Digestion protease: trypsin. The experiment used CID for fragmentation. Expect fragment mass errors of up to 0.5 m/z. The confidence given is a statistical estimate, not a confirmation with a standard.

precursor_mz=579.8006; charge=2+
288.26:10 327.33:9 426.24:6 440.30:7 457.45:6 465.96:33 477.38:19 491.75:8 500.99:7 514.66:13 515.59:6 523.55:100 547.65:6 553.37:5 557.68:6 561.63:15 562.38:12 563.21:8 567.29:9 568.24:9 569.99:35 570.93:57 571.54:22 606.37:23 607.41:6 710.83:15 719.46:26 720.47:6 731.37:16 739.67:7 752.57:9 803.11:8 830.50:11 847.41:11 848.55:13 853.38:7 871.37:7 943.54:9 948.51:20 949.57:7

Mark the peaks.
y(4) at 477.38; y(5) +E at 606.37; y(6) +L at 719.46; y(7) +Q at 847.41; y(8) +T at 948.51; y(9)++ +P at 523.55; b(4) at 440.30; b(5) +L at 553.37; b(7) +EG at 739.67; y(2)-H2O at 288.26; y(7)-NH3 at 830.50; y(8)-H2O++ at 465.96; precursor-H2O++ at 570.93; y(5) 13C at 607.41; y(6) 13C at 720.47; y(8) 13C at 949.57

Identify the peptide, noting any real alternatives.
IPTQLEGNMR - 99%

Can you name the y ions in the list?
y4, y5, y6, y7, y8 and y9.